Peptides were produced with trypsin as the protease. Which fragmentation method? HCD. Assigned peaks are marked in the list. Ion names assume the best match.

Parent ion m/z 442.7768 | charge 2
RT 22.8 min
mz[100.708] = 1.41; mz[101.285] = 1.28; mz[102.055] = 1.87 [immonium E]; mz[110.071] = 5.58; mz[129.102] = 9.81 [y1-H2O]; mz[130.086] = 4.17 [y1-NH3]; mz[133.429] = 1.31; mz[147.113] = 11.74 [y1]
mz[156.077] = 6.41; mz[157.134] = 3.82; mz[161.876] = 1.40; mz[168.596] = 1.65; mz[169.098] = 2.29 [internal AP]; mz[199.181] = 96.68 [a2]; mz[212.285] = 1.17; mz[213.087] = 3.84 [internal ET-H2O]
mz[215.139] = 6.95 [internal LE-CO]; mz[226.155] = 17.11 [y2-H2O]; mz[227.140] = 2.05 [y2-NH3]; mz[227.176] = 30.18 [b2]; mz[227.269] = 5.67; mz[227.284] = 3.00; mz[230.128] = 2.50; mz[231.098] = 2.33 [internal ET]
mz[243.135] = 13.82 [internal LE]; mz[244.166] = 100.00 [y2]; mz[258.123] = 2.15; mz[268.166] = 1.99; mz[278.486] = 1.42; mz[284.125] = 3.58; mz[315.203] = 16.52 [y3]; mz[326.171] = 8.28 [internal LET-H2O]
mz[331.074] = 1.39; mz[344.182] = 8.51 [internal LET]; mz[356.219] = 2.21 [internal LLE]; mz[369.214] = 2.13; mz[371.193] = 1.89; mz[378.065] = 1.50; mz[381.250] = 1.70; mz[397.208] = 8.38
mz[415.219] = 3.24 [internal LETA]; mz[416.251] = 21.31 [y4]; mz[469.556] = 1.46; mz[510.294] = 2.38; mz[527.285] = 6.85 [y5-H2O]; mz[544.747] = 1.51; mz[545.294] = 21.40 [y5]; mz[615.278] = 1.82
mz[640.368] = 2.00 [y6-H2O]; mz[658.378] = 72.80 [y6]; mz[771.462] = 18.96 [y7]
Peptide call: LLLETAPK
Probability correct: 0.99
Mods: none
Formula: C41H73N9O12
Calculated monoisotopic mass: 883.5379 Da
Precursor error: +1.3 ppm
Backbone bonds with an ion: 7 of 7
Order not shown by the fragments: none